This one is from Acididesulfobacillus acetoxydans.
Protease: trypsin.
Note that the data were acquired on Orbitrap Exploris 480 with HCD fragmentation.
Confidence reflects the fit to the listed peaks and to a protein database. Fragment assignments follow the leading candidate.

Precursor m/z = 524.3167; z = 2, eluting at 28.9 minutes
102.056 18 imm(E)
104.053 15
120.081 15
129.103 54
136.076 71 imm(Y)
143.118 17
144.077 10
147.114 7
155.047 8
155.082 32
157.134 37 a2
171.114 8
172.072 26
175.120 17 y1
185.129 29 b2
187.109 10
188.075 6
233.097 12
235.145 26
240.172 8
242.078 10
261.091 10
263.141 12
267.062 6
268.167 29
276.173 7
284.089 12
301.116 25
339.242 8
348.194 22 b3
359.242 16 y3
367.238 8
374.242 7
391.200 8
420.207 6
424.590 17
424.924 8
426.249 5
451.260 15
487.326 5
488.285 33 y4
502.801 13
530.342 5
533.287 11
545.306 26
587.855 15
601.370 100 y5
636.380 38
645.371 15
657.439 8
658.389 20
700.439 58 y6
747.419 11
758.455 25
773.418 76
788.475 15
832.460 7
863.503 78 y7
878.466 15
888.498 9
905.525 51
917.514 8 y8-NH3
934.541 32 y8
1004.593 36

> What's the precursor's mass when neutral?
Neutral mass = 2 × (m/z − 1.00728) = 1046.619 Da.

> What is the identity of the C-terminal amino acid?
Arginine, R.

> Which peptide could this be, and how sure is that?
  LAYVLEAIR	almost certain, 99%
Further peaks fit a co-eluting peptide: NGEPGIVFLDRLNK, charge 3, m/z 524.63; its peaks: y1 147.114, b2 172.072, b3 301.116, y3 374.242, y4 530.342, y5 645.371, y6 758.455, y7 905.525, y8 1004.593